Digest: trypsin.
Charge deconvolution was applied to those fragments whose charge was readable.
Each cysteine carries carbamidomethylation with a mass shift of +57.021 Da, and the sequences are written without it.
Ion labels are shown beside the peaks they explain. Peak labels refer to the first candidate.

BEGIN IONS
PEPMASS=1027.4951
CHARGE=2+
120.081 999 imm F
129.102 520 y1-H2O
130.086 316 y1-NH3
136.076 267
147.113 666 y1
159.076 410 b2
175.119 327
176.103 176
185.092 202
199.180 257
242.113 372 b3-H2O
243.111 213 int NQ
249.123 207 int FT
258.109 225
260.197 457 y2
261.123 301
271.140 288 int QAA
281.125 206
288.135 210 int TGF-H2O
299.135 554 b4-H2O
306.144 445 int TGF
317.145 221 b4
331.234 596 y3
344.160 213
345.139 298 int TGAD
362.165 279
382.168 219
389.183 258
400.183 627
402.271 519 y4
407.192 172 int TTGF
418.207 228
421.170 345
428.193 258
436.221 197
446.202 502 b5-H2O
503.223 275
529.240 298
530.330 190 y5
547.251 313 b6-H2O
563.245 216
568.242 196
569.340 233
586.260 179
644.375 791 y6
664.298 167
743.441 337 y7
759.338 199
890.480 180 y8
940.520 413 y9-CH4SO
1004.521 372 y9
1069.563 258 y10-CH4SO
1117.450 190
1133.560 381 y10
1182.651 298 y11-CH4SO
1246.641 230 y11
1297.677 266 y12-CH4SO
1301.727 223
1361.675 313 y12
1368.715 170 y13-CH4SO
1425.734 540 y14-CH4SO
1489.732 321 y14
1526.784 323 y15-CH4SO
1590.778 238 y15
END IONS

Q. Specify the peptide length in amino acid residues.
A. Length: 20 residues.

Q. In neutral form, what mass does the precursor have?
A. Applying (m/z − 1.00728) × 2 yields 2052.976 Da.

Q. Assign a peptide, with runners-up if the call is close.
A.
1. GTTGFTGADLENM(+15.99)VNQAALK (99%)

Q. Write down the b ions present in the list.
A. b2 and b4.

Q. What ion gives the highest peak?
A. m/z 120.081 is due to imm F, that is, the immonium ion of phenylalanine.